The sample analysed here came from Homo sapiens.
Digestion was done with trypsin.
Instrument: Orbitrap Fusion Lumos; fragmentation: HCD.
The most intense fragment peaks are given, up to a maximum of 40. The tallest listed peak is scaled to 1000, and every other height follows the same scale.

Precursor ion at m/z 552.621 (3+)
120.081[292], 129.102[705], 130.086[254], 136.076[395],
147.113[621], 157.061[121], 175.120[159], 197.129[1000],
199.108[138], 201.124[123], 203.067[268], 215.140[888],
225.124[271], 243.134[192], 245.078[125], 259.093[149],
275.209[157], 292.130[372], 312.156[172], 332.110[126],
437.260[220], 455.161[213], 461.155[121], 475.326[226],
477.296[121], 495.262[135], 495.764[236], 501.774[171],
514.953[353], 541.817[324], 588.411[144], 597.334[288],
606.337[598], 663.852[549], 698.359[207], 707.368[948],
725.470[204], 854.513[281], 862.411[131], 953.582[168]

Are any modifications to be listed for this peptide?
The answer is no.

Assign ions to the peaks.
y1-H2O (129.102), y1-NH3 (130.086), y1 (147.113), LS internal (201.124), SD internal (203.067), a2 (215.140), b2-H2O (225.124), b2 (243.134), DE internal (245.078), EE internal (259.093), y2 (275.209), b3-H2O (312.156), SDE internal (332.110), SDEE internal (461.155), y4 (475.326), y8^2 (477.296), y9^2 (541.817), y5 (588.411), y10-H2O^2 (597.334), y10^2 (606.337), y11^2 (663.852), y12-H2O^2 (698.359), y12^2 (707.368), y6 (725.470), y7 (854.513), y8 (953.582)

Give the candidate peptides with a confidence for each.
ELSDEEVEHLSLKK, 0.99

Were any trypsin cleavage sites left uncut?
1, namely after K13.